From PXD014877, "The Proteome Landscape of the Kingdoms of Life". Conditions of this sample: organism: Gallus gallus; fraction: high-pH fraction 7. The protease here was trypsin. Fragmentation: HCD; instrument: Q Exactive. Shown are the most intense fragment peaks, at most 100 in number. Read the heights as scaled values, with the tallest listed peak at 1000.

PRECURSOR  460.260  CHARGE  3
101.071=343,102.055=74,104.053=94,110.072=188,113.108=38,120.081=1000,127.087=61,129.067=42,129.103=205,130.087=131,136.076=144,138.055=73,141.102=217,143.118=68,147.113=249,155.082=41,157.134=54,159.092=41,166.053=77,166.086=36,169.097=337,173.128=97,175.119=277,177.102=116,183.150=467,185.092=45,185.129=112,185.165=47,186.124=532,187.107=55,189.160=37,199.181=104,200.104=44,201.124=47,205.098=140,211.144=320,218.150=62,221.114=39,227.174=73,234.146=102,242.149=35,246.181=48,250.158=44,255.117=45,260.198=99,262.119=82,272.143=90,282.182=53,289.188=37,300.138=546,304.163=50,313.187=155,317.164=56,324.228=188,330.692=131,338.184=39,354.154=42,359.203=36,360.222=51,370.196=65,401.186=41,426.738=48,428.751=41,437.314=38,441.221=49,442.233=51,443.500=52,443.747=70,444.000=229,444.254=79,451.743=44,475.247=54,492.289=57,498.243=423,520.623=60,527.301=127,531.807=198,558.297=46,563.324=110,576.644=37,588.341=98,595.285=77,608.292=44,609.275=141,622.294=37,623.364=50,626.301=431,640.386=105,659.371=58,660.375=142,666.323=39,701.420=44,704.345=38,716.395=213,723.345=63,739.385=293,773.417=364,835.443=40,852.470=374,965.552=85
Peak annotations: 175.119 y1 +R; 304.163 y2 +E; 441.221 y3 +H; 221.114 y3++; 498.243 y4 +G; 626.301 y5 +Q; 739.385 y6 +L; 370.196 y6++; 852.470 y7 +L; 426.738 y7++; 965.552 y8 +I; 531.807 y9++ +P; 317.164 b2 +MK[Carbamidomethyl]; 527.301 b4 +PI; 640.386 b5 +L; 608.292 y5-H2O; 609.275 y5-NH3; 835.443 y7-NH3; 300.138 b2-NH3; 623.364 b5-NH3; 324.228 int PIL; 437.314 int PILL; 101.071 imm. Q; 102.055 imm. E; 104.053 imm. M; 110.072 imm. H
Peptide: MK[Carbamidomethyl]PILLQGHER (65%) / [Carbamidomethyl]-MKPILLQGHER (10%) / something unlisted (25%)